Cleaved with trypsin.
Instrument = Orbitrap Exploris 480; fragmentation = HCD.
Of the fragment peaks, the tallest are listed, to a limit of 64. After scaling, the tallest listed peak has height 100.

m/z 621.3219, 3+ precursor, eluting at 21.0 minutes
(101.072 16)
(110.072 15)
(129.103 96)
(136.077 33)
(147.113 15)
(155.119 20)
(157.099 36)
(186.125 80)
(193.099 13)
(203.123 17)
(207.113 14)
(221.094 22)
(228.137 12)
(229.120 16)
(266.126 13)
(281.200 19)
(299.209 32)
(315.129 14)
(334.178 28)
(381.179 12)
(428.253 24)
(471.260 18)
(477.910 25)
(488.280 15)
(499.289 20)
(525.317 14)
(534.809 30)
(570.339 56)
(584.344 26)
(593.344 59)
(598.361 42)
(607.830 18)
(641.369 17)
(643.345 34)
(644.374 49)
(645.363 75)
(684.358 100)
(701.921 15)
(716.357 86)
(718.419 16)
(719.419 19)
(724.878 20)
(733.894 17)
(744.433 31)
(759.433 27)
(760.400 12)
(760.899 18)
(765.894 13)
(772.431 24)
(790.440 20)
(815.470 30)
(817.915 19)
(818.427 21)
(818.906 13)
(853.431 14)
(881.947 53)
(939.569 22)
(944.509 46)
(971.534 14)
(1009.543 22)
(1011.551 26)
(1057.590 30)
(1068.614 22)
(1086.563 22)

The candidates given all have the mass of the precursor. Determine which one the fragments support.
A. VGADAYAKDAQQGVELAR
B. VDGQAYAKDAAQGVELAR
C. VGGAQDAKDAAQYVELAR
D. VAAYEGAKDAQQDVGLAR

A = VGADAYAKDAQQGVELAR. b and y ions matched: 14 for A, 4 for B, 4 for C and 1 for D.

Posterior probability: 0.99
Explained peaks: 101.07 -> Imm-Q, 129.10 -> a2+, 136.08 -> Imm-Y, 157.10 -> b2+, 228.14 -> b3+, 315.13 -> int. DAQ, 471.26 -> y4-NH3+, 488.28 -> y4+, 607.83 -> y11++, 643.35 -> y12++, 644.37 -> y6+, 716.36 -> y13-NH3++, 724.88 -> y13++, 760.40 -> y14++, 760.90 -> y14++ iso1, 772.43 -> y7+, 817.92 -> y15++, 853.43 -> y16++, 881.95 -> y17++, 971.53 -> y9+, 1086.56 -> y10+
Probable second peptide in the scan: GKIEAVGGKVEVG, charge 2, m/z 621.86; its peaks: 186.13 -> b2+, 299.21 -> b3+, 428.25 -> b4+, 499.29 -> b5+, 598.36 -> b6+, 645.36 -> y7+, 744.43 -> y8+, 815.47 -> y9+, 939.57 -> b10+, 944.51 -> y10+, 1057.59 -> y11+, 1068.61 -> b11+